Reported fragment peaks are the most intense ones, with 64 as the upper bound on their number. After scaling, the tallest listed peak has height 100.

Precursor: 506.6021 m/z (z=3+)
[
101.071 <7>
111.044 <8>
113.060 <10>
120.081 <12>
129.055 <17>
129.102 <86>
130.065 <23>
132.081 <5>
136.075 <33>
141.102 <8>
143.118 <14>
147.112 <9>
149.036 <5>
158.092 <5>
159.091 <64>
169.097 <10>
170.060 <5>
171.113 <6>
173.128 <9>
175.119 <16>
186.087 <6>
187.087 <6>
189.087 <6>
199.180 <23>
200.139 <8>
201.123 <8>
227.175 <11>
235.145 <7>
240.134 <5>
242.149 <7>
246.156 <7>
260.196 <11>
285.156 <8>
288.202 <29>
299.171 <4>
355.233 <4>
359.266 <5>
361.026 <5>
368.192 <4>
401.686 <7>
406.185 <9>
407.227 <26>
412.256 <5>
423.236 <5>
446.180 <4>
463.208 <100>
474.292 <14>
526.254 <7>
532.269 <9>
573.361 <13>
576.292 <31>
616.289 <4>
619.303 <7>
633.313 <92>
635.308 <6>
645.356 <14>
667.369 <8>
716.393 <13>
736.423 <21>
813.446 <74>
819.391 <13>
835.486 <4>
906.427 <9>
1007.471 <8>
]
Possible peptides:
#1 ILQGVTSWGLGC[Carbamidomethyl]AR (99%)
Monoisotopic mass: 1516.7820 Da
Error: +1.6 ppm
Bond coverage: 12 of 13
Neutral mass: 1516.784 Da
Order not fixed by the main ion series: none
Identified fragments: Imm-Q 101.071 | int. GL-CO 143.118 | y1-NH3 158.092 | Imm-W 159.091 | int. GL 171.113 | int. VT-CO 173.128 | y1 175.119 | int. QG 186.087 | int. TS 189.087 | a2 199.180 | int. VT 201.123 | b2 227.175 | int. LQ 242.149 | y2 246.156 | int. QGV 285.156 | int. LQG 299.171 | b3 355.233 | y7-NH3 2+ 401.686 | y3 406.185 | b4 412.256 | y4-NH3 446.180 | y4 463.208 | y5 576.292 | y6-NH3 616.289 | y6 633.313 | y7 819.391 | y8 906.427 | y9 1007.471

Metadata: Sample from Homo sapiens. Recorded for this sample: material: high density lipoprotein (HDL) particles; clinical group: healthy control; fraction: SCX salt step 50 mM; method: 2D SCX/RP LC-MS/MS, Q Exactive. The spectra were recorded with HCD fragmentation.